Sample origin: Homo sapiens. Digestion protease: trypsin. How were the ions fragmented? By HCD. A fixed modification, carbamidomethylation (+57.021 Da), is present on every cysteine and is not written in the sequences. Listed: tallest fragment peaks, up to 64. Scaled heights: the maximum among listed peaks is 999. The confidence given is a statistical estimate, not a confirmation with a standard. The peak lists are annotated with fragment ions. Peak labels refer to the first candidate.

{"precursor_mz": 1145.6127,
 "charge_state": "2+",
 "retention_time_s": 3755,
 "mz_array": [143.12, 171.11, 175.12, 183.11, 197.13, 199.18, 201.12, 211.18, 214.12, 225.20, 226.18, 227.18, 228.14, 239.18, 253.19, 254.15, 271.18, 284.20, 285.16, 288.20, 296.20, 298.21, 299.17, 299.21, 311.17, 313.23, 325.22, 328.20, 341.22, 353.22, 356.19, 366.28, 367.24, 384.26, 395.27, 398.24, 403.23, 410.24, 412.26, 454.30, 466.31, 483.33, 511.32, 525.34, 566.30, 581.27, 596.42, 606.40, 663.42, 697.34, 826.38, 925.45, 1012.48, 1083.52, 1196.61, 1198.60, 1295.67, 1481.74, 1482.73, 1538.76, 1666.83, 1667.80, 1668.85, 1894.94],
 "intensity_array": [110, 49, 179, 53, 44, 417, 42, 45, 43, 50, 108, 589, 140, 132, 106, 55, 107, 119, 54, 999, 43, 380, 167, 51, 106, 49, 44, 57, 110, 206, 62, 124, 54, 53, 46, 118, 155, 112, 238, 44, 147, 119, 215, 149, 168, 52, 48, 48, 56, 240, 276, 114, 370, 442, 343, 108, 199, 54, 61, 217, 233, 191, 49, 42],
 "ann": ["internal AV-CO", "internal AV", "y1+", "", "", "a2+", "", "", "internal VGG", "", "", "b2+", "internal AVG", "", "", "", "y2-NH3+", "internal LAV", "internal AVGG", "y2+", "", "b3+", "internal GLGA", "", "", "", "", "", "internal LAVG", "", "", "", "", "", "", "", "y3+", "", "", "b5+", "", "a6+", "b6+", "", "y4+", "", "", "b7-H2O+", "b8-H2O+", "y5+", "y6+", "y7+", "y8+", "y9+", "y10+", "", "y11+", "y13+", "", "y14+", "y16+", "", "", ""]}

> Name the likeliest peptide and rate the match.
LLAVGGLGAGGEVLASVEMYDLR
Chance of being right: 0.99
Competing matches: none

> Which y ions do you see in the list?
y1, y2, y3, y4, y5, y6, y7, y8, y9, y10, y11, y13, y14 and y16.

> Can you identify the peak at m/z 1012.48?
m/z 1012.48, ion y8+, the last 8 residues (SVEMYDLR), charge 1+.